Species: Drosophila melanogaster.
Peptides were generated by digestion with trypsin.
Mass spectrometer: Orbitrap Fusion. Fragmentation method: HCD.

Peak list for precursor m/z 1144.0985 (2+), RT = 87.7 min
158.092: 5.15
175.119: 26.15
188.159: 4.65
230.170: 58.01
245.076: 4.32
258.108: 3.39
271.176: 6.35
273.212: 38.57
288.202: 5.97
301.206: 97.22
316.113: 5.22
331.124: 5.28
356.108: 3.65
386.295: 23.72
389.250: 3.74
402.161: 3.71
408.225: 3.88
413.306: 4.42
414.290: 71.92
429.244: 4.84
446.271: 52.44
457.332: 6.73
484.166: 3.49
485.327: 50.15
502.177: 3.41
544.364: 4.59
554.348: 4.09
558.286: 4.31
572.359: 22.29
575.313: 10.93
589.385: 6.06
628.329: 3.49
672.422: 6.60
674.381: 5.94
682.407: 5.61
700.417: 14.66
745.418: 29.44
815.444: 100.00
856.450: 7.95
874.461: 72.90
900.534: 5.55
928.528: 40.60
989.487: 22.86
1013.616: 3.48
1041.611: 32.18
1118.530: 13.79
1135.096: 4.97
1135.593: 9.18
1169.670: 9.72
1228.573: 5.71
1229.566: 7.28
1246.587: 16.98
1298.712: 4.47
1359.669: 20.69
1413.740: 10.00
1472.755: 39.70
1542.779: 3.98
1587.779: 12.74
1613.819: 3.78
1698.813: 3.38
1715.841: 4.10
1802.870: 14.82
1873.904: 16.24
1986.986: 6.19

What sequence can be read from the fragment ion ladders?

A neutral mass of 2286.182 Da follows from the precursor at m/z 1144.0985 with charge 2+.

From the C-terminus, the y series, with water plus one proton (19.018) as its origin:
y1 175.119: +156.101 = R
y2 288.202: +113.083 = L/I
y3 389.250: +101.048 = T
y4 446.271: +57.021 = G
y5 575.313: +129.042 = E
y6 674.381: +99.068 = V
y7 745.418: +71.037 = A
y8 874.461: +129.043 = E
y9 989.487: +115.026 = D
y10 1118.530: +129.043 = E
y11 1246.587: +128.057 = Q
y12 1359.669: +113.082 = L/I
y13 1472.755: +113.086 = L/I
y14 1587.779: +115.024 = D
y15 1715.841: +128.062 = Q
y16 1802.870: +87.029 = S
y17 1873.904: +71.034 = A
y18 1986.986: +113.082 = L/I
From the final y ion to the full peptide (MH+): 300.20 = A with the terminal +229.16

Beginning at a proton (1.007), read the b ions from the N-terminus:
b1 301.206: +300.199 = A with the terminal +229.16
b2 414.290: +113.084 = L/I
b3 485.327: +71.037 = A
b4 572.359: +87.032 = S
b5 700.417: +128.058 = Q
b6 815.444: +115.027 = D
b7 928.528: +113.084 = L/I
b8 1041.611: +113.083 = L/I
b9 1169.670: +128.059 = Q
b10 1298.712: +129.042 = E
b11 1413.740: +115.028 = D
b12 1542.779: +129.039 = E
b13 1613.819: +71.040 = A

The peptide assignment is (tmt)-AIASQDLLQEDEAVEGTLR, for which the calculated mass is 2286.191 Da. The ladders do not distinguish L from I.

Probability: 99%
Fragment matches: 815.444: b6+, 301.206: b1+, 874.461: y8+, 414.290: b2+, 230.170: intact tag, 446.271: y4+, 485.327: b3+, 928.528: b7+, 1472.755: y13+, 273.212: a1+, 1041.611: b8+, 745.418: y7+, 175.119: y1+, 386.295: a2+, 989.487: y9+, 572.359: b4+, 1359.669: y12+, 1246.587: y11+, 1873.904: y17+, 1802.870: y16+, 700.417: b5+, 1118.530: y10+, 1587.779: y14+, 575.313: y5+, 1413.740: b11+, 1169.670: b9+, 1135.593: p-NH3++, 856.450: y8-H2O+, 1229.566: y11-NH3+, 457.332: a3+, 672.422: a5+, 271.176: y2-NH3+, 1986.986: y18+, 288.202: y2+, 674.381: y6+, 1228.573: y11-H2O+, 682.407: b5-H2O+, 900.534: a7+, 331.124: int. SQD, 316.113: int. DEA, 158.092: y1-NH3+, 1135.096: p-H2O++, 429.244: y4-NH3+, 544.364: a4+, 1298.712: b10+, 245.076: int. ED, 558.286: y5-NH3+, 1715.841: y15+, 554.348: b4-H2O+, 1542.779: b12+, 1613.819: b13+, 389.250: y3+, 402.161: int. ASQD, 1013.616: a8+, 502.177: int. QEDE, 258.108: int. QE, 1698.813: y15-NH3+